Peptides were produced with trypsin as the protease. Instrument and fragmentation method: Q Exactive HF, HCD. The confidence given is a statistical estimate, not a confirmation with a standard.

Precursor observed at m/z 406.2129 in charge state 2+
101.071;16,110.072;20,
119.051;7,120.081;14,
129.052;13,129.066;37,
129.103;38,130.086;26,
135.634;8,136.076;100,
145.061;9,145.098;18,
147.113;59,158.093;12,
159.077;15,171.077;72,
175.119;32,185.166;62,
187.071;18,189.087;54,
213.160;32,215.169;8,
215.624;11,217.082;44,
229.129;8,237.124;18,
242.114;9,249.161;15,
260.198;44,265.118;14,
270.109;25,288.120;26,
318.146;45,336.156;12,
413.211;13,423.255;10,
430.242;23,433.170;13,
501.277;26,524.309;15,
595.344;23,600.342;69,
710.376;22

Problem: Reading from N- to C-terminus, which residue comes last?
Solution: It is lysine (K).

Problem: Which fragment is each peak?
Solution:
y1-H2O 129.10
y1-NH3 130.09
imm. Y 136.08
y1 147.11
a2 189.09
b2 217.08
y2 260.20
b3-H2O 270.11
b3 288.12
internal ATY-H2O 318.15
internal ATY 336.16
y3 423.26
y4 524.31
y5 595.34
y6 710.38

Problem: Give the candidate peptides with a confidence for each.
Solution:
1. TDATYLK | very strong

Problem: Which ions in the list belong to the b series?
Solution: b2 and b3.

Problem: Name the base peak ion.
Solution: The peak at m/z 136.076 comes from imm. Y, that is, the immonium ion of tyrosine.

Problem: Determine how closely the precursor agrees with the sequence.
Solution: Compared with the calculated m/z (406.2134), the error amounts to -1.3 ppm.

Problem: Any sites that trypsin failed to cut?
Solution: Missed cleavages: none.